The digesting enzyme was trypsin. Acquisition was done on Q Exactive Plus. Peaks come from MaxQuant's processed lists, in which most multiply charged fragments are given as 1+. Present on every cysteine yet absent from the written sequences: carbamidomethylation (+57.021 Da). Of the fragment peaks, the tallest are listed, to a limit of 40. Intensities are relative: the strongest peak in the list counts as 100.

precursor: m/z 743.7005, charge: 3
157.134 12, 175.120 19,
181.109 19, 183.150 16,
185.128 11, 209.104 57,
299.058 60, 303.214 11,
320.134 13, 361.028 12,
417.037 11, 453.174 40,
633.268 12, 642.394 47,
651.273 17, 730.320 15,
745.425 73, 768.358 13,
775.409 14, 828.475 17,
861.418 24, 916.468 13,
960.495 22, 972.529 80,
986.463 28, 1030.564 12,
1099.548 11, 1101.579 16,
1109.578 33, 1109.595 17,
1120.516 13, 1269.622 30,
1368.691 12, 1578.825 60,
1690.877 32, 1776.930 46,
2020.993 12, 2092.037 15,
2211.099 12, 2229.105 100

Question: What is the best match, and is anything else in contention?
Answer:
#1 HAEDPTPIVCHGSWPGVITR (high)

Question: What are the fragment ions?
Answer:
ion	m/z
y1	175.12
a2	181.11
b2	209.10
b3-H2O	320.13
b4	453.17
b6-H2O	633.27
y6	642.39
b6	651.27
b7-H2O	730.32
y7	828.48
b8	861.42
y9	972.53
y10	1109.58
b10	1120.52
y11	1269.62
y12	1368.69
y14	1578.83
y16	1776.93
y18	2020.99
y19	2092.04
p	2229.11

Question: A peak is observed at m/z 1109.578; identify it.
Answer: m/z 1109.578 is labelled y10, which refers to the last 10 residues (HGSWPGVITR), charge 1+.

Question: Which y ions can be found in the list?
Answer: y1, y6, y7, y9, y10, y11, y12, y14, y16, y18 and y19.